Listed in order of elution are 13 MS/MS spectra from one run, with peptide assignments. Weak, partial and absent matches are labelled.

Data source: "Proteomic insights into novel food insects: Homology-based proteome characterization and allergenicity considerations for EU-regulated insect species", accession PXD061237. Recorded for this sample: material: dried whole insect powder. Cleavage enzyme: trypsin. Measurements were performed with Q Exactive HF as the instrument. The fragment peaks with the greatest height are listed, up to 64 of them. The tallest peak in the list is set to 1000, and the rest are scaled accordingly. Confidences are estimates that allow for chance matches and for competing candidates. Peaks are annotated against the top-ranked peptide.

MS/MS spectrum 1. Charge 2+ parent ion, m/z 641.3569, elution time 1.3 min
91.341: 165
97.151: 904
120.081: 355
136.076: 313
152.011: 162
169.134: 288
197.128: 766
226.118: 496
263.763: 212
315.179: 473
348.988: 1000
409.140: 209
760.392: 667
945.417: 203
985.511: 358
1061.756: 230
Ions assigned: 760.392 [y6] | 985.511 [y8] | 197.128 [b2] | 169.134 [a2] | 136.076 [Y immonium]
Interpretation: VPVPQPYPVER as its M+1 isotope
Confidence: 80%
Other candidates: none in contention

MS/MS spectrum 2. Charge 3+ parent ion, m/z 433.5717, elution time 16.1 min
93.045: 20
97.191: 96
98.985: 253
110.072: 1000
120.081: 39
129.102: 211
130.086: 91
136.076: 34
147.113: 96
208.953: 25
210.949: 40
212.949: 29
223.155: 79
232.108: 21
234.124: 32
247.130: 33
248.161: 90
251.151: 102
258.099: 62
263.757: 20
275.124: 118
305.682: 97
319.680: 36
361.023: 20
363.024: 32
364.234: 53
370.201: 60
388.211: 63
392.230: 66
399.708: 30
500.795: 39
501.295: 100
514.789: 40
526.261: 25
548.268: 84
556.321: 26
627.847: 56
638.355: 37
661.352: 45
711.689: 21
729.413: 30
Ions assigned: 147.113 [y1] | 248.161 [y2] | 548.268 [y5] | 661.352 [y6] | 399.708 [y7(2+)] | 275.124 [b2] | 388.211 [b3] | 501.295 [b4] | 251.151 [b4(2+)] | 638.355 [b5] | 319.680 [b5(2+)] | 129.102 [y1-18] | 130.086 [y1-17] | 370.201 [b3-18] | 247.130 [a2] | 364.234 [int(HLL)] | 110.072 [H immonium]
Interpretation: HHLLHIDANTK
Confidence: 99%
Other candidates: none in contention

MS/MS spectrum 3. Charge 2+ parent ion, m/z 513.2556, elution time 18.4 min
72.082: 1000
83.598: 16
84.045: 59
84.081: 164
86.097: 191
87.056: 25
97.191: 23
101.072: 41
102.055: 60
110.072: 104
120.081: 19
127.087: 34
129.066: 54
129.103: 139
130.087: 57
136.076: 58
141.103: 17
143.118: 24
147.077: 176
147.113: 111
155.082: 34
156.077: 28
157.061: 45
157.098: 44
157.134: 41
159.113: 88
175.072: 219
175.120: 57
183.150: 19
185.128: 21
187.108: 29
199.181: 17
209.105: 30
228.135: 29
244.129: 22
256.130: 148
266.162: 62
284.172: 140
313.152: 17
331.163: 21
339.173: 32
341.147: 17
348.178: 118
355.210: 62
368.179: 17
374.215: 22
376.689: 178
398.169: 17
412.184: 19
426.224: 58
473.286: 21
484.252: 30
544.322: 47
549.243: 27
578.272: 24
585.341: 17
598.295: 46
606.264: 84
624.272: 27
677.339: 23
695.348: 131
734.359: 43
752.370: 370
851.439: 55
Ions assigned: 147.113 [y1] | 284.172 [y2] | 355.210 [y3] | 484.252 [y4] | 598.295 [y5] | 695.348 [y6] | 348.178 [y6(2+)] | 752.370 [y7] | 376.689 [y7(2+)] | 851.439 [y8] | 426.224 [y8(2+)] | 175.072 [b2] | 331.163 [b4] | 129.103 [y1-18] | 130.087 [y1-17] | 266.162 [y2-18] | 677.339 [y6-18] | 339.173 [y6-18(2+)] | 734.359 [y7-18] | 368.179 [y7-17(2+)] | 157.061 [b2-18] | 256.130 [b3-18] | 313.152 [b4-18] | 147.077 [a2] | 127.087 [int(GP-28)] | 155.082 [int(GP)] | 157.098 [int(VG)] | 159.113 [int(SV-28)] | 187.108 [int(SV)] | 209.105 [int(AH)] | 244.129 [int(SVG)] | 341.147 [int(PNE)] | 398.169 [int(GPNE)] | 412.184 [int(PNEA)] | 549.243 [int(PNEAH)] | 72.082 [V immonium] | 84.045 [E-18 immonium] | 84.081 [K-17 immonium] | 87.056 [N immonium] | 102.055 [E immonium] | 110.072 [H immonium]
Interpretation: SSVGPNEAHK
Confidence: 99%
Other candidates: none in contention

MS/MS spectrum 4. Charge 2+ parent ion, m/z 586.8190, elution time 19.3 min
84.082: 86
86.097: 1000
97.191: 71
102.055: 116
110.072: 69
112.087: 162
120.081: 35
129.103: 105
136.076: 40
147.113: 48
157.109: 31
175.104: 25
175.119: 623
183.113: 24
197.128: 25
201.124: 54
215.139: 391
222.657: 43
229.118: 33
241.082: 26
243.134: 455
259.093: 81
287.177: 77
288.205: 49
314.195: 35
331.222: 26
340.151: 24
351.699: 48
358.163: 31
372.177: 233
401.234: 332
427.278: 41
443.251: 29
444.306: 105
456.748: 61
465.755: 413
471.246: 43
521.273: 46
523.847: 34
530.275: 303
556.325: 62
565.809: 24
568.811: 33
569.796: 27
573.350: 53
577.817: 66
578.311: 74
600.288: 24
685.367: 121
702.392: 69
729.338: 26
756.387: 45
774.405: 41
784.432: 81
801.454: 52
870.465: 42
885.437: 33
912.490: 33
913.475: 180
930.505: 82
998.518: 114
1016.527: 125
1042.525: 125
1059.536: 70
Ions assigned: 175.119 [y1] | 331.222 [y2] | 444.306 [y3] | 573.350 [y4] | 287.177 [y4(2+)] | 930.505 [y7] | 465.755 [y7(2+)] | 1059.536 [y8] | 530.275 [y8(2+)] | 243.134 [b2] | 600.288 [b5] | 729.338 [b6] | 998.518 [b8] | 157.109 [y1-18] | 314.195 [y2-17] | 427.278 [y3-17] | 556.325 [y4-17] | 912.490 [y7-18] | 913.475 [y7-17] | 456.748 [y7-18(2+)] | 1042.525 [y8-17] | 521.273 [y8-18(2+)] | 215.139 [a2] | 577.817 [precursor-18(2+)] | 578.311 [precursor-17(2+)] | 340.151 [int(IED-18)] | 358.163 [int(IED)] | 372.177 [int(EIE)] | 86.097 [L/I immonium] | 102.055 [E immonium] | 112.087 [R-17 immonium]
Interpretation: IEIEDELRR
Confidence: 85%
Other candidates: none in contention

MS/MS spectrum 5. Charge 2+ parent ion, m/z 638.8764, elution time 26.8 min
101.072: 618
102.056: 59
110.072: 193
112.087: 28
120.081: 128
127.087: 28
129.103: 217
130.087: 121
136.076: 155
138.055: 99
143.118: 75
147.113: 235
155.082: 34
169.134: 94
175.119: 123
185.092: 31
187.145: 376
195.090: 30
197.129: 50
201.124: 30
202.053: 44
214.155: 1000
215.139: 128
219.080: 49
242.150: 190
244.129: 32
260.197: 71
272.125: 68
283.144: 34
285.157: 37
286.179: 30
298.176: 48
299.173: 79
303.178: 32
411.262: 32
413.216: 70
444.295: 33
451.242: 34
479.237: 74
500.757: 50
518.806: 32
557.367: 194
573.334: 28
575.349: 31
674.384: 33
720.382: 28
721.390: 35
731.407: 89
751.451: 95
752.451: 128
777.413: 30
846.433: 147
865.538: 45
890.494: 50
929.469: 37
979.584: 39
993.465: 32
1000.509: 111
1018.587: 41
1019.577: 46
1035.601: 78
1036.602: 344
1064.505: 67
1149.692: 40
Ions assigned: 147.113 [y1] | 260.197 [y2] | 557.367 [y5] | 751.451 [y7] | 1035.601 [y10] | 242.150 [b2] | 299.173 [b3] | 413.216 [b4] | 720.382 [b7] | 129.103 [y1-18] | 130.087 [y1-17] | 101.072 [a1] | 214.155 [a2] | 185.092 [int(PS)] | 195.090 [int(GH)] | 201.124 [int(SI)] | 285.157 [int(LGN)] | 298.176 [int(PSI)] | 411.262 [int(PSIL)] | 110.072 [H immonium]
Interpretation: [Carbamidomethyl]-ALGNIGHPSILK
Confidence: 70%
Other candidates: none in contention

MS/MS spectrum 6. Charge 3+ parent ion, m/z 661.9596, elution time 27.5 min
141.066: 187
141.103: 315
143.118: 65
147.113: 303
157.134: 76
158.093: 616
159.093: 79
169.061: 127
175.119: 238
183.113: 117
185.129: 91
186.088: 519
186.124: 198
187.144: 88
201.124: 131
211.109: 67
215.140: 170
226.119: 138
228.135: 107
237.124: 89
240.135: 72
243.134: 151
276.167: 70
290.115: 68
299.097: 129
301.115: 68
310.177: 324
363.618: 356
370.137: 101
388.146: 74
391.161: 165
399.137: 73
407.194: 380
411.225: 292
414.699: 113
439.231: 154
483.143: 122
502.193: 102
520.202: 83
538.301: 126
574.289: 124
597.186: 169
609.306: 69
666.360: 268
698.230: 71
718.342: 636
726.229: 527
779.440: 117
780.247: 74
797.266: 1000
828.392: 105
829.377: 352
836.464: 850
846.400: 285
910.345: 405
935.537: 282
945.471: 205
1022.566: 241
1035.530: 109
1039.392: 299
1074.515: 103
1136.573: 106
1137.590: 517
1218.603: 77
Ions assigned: 147.113 [y1] | 310.177 [y2] | 411.225 [y3] | 574.289 [y4] | 718.342 [y6] | 846.400 [y7] | 945.471 [y8] | 1074.515 [y9] | 186.088 [b2] | 483.143 [b5] | 597.186 [b6] | 726.229 [b7] | 797.266 [b8] | 910.345 [b9] | 1039.392 [b10] | 828.392 [y7-18] | 829.377 [y7-17] | 414.699 [y7-18(2+)] | 169.061 [b2-17] | 780.247 [b8-17] | 158.093 [a2] | 698.230 [a7] | 157.134 [int(AL-28)] | 185.129 [int(AL)] | 215.140 [int(LE-28)] | 228.135 [int(VQ)] | 243.134 [int(LE)]
Interpretation: NAGSENEALEVQGSYTYK and an aluminium ion in place of three protons (+23.958 Da), position not fixed by the fragments
Confidence: 45%
Other candidates: NAGSENEAIEVQGSYTYK with an aluminium ion in place of three protons (+23.958 Da); the site is not settled, 45%

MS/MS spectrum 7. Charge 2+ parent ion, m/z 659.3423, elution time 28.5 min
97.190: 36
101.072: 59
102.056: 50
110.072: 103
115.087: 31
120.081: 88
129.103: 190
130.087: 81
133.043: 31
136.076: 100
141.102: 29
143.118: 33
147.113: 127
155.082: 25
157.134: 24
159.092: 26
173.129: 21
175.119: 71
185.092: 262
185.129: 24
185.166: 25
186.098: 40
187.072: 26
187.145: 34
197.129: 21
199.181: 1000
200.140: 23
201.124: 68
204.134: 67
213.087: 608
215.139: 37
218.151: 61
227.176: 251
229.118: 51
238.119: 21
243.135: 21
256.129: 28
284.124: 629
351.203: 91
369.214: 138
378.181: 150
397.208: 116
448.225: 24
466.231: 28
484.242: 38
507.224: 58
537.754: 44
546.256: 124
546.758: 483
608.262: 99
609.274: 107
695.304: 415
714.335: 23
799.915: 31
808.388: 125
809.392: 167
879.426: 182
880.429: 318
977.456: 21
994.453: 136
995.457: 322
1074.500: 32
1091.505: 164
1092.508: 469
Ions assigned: 147.113 [y1] | 218.151 [y2] | 378.181 [y3] | 507.224 [y4] | 695.304 [y6] | 808.388 [y7] | 879.426 [y8] | 994.453 [y9] | 1091.505 [y10] | 546.256 [y10(2+)] | 227.176 [b2] | 129.103 [y1-18] | 130.087 [y1-17] | 200.140 [y2-18] | 201.124 [y2-17] | 199.181 [a2] | 284.124 [int(PDA)] | 397.208 [int(IPDA)] | 484.242 [int(PDALS)] | 102.056 [E immonium] | 133.043 [C(cam) immonium]
Interpretation: LIPDALSTEC[Carbamidomethyl]AK
Confidence: 75%
Other candidates: none in contention

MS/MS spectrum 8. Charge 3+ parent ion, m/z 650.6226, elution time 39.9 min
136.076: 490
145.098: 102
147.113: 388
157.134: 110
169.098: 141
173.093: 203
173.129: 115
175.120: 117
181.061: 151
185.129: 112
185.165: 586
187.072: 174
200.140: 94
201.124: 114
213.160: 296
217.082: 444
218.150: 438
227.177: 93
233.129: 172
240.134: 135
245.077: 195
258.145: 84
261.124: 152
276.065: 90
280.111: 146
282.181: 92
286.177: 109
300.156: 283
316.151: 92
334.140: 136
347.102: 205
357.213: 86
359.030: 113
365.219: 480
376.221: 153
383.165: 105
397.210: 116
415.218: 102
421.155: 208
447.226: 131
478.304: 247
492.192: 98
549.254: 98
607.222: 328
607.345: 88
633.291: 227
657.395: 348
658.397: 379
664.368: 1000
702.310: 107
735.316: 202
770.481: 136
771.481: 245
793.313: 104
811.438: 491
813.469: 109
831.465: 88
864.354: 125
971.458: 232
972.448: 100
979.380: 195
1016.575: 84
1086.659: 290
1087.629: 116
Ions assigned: none made
Interpretation: no confident match

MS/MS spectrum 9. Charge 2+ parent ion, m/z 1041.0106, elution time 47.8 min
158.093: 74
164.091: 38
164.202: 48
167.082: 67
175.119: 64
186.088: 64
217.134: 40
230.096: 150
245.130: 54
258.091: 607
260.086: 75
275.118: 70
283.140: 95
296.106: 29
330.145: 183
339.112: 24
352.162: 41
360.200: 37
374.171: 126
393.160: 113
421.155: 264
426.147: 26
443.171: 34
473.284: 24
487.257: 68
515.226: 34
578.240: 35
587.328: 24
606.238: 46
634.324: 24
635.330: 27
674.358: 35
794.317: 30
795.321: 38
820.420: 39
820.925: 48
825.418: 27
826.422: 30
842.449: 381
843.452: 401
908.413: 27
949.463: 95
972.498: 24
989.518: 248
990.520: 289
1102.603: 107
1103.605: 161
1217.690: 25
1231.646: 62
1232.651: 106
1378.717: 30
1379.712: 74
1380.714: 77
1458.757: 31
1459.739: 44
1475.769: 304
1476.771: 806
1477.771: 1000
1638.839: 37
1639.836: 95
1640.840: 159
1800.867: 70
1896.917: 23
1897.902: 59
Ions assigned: 175.119 [y1] | 360.200 [y3] | 473.284 [y4] | 587.328 [y5] | 674.358 [y6] | 842.449 [y8] | 989.518 [y9] | 1102.603 [y10] | 1231.646 [y11] | 1378.717 [y12] | 1475.769 [y13] | 1638.839 [y14] | 186.088 [b2] | 283.140 [b3] | 443.171 [b4] | 606.238 [b5] | 825.418 [y8-17] | 972.498 [y9-17] | 426.147 [b4-17] | 158.093 [a2] | 578.240 [a5] | 374.171 [int(PFE)] | 421.155 [int(PC[Carbamidomethyl]Y)] | 487.257 [int(PFEI)] | 634.324 [int(PFEIF)] | 794.317 [int(PC[Carbamidomethyl]YPFE)] | 843.452 [y8 M+1] | 990.520 [y9 M+1]
Interpretation: NAPC[Carbamidomethyl]YPFEIFPASNINAR
Confidence: 99%
Other candidates: none in contention

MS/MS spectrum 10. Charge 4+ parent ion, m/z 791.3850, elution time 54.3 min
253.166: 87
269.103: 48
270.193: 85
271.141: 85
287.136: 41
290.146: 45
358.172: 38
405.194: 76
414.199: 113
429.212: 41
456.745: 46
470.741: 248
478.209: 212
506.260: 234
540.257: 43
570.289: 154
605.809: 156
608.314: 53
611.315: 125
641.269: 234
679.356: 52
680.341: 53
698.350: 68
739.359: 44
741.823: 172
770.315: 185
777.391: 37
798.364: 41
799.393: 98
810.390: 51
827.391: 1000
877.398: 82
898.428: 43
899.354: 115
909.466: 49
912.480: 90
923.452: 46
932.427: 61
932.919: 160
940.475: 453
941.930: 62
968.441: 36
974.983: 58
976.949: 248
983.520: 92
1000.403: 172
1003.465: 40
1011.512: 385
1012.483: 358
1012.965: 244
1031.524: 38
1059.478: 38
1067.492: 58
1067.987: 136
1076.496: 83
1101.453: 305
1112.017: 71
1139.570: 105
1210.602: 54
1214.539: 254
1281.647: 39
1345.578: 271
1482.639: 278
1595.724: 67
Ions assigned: 290.146 [y2] | 478.209 [y4] | 641.269 [y5] | 770.315 [y6] | 899.354 [y7] | 1000.403 [y8] | 1101.453 [y9] | 1214.539 [y10] | 1345.578 [y11] | 1482.639 [y12] | 741.823 [y12(2+)] | 1595.724 [y13] | 798.364 [y13(2+)] | 877.398 [y15(2+)] | 976.949 [y17(2+)] | 1076.496 [y19(2+)] | 1112.017 [y20(2+)] | 270.193 [b2] | 611.315 [b5] | 698.350 [b6] | 827.391 [b7] | 414.199 [b7(2+)] | 940.475 [b8] | 470.741 [b8(2+)] | 1011.512 [b9] | 506.260 [b9(2+)] | 1139.570 [b10] | 570.289 [b10(2+)] | 1210.602 [b11] | 605.809 [b11(2+)] | 1281.647 [b12] | 909.466 [b17(2+)] | 974.983 [b18(2+)] | 1031.524 [b19(2+)] | 932.427 [y16-18(2+)] | 932.919 [y16-17(2+)] | 968.441 [y17-17(2+)] | 1003.465 [y18-18(2+)] | 1067.492 [y19-18(2+)] | 1067.987 [y19-17(2+)] | 253.166 [b2-17] | 680.341 [b6-18] | 405.194 [b7-18(2+)] | 923.452 [b8-17] | 799.393 [a7] | 912.480 [a8] | 983.520 [a9] | 271.141 [int(AQA)] | 287.136 [int(AQS)] | 358.172 [int(AAQS)]
Interpretation: LRPEDSELAQAAQSAIHMLTTEEYGMDR
Confidence: 99%
Other candidates: none in contention

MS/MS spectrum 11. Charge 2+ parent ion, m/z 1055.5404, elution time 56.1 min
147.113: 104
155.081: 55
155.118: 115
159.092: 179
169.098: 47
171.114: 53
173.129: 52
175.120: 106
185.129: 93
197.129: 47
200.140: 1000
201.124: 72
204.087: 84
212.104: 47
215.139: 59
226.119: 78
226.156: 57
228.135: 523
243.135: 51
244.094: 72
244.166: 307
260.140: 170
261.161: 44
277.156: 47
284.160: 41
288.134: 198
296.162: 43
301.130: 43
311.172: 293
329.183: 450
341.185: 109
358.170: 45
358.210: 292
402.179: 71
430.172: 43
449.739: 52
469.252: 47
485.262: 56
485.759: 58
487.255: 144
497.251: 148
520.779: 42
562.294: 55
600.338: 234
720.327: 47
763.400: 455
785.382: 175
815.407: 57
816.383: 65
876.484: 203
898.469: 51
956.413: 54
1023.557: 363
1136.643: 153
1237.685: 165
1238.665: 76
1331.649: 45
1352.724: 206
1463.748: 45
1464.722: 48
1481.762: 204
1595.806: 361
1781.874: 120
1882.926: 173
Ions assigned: 147.113 [y1] | 244.166 [y2] | 358.210 [y3] | 487.255 [y4] | 600.338 [y5] | 763.400 [y6] | 876.484 [y7] | 1023.557 [y8] | 1136.643 [y9] | 1237.685 [y10] | 1352.724 [y11] | 1481.762 [y12] | 1595.806 [y13] | 1781.874 [y14] | 1882.926 [y15] | 228.135 [b2] | 329.183 [b3] | 226.156 [y2-18] | 341.185 [y3-17] | 1463.748 [y12-18] | 1464.722 [y12-17] | 311.172 [b3-18] | 497.251 [b4-18] | 956.413 [b8-18] | 200.140 [a2] | 197.129 [int(IT-18)] | 212.104 [int(NP)] | 215.139 [int(IT)] | 243.135 [int(LE)] | 244.094 [int(NE)] | 260.140 [int(TW-28)] | 261.161 [int(LF)] | 277.156 [int(IY)] | 288.134 [int(TW)] | 301.130 [int(WN)] | 402.179 [int(TWN)] | 430.172 [int(WNE)] | 159.092 [W immonium]
Interpretation: [Carbamidomethyl]-GITWNEDTLFIYLENPK
Confidence: 70%
Other candidates: none in contention

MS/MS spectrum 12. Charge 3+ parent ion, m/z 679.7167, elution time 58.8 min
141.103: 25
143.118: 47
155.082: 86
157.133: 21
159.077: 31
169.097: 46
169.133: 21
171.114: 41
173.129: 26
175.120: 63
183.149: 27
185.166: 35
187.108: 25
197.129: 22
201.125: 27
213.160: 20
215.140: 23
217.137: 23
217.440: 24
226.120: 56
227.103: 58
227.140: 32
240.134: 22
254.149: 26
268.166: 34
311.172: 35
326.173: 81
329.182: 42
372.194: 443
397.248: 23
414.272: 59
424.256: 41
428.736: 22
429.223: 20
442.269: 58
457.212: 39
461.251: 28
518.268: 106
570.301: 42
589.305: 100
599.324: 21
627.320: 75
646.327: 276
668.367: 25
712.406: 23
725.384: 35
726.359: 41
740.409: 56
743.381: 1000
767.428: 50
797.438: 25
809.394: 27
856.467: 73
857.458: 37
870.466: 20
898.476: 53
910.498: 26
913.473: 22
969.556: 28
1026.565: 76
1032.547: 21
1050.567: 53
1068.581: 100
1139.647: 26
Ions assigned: none made
Interpretation: unassigned

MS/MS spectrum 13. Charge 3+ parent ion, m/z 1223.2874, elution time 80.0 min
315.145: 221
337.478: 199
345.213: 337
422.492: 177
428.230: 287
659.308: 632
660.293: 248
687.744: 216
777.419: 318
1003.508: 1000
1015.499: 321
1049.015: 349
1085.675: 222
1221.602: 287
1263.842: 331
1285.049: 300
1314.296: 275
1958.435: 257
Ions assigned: 345.213 [y3] | 777.419 [y7] | 1003.508 [y9] | 315.145 [b2] | 428.230 [b3] | 659.308 [int(PEFGID)]
Interpretation: QWLAGDNITLADYAIANTLSALEFAPEFGIDPTK as its M+2 isotope
Confidence: 25%
Other candidates: QWLAGDN[Deamidated]ITLADYAIANTLSALEFAPEFGIDPTK as its M+1 isotope, 15%; QWLAGDNITLADYAIAN[Deamidated]TLSALEFAPEFGIDPTK as its M+1 isotope, 15%